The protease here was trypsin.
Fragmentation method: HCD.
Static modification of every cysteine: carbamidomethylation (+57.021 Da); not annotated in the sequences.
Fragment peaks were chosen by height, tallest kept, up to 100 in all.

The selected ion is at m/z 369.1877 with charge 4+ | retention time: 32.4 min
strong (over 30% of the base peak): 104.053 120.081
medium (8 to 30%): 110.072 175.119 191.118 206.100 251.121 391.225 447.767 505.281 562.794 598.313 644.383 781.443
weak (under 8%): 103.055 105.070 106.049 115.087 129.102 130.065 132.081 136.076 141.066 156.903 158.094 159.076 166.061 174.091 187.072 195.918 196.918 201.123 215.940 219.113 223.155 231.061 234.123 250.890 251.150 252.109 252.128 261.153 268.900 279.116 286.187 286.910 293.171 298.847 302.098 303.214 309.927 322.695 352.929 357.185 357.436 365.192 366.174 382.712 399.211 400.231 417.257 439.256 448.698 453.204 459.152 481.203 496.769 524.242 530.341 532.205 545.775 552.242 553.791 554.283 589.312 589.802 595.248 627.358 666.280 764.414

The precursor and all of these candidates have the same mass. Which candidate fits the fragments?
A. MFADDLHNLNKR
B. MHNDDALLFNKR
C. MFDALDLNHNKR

A (MFADDLHNLNKR). Matched b and y ions by option: 16 for A, 3 for B and 10 for C.

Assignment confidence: 0.99
Peak assignments:
104.053 → imm(M)
110.072 → imm(H)
120.081 → imm(F)
158.094 → y1-NH3
159.076 → int. AD-CO
175.119 → y1
187.072 → int. AD
191.118 → int. FA-CO
219.113 → int. FA
223.155 → int. LH-CO
231.061 → int. DD
251.121 → a2
251.150 → int. LH
252.109 → int. HN
261.153 → y6^3
279.116 → b2
286.187 → y2-NH3
298.847 → y7^3
302.098 → int. ADD
303.214 → y2
322.695 → y5^2
365.192 → int. LHN
366.174 → int. DLH
382.712 → y6-NH3^2
391.225 → y6^2
399.211 → y10^3
400.231 → y3-NH3
417.257 → y3
439.256 → y7-NH3^2
447.767 → y7^2
481.203 → int. DDLH
496.769 → y8-NH3^2
505.281 → y8^2
530.341 → y4
553.791 → y9-H2O^2
554.283 → y9-NH3^2
562.794 → y9^2
589.312 → y10-H2O^2
589.802 → y10-NH3^2
598.313 → y10^2
627.358 → y5-NH3
644.383 → y5
764.414 → y6-NH3
781.443 → y6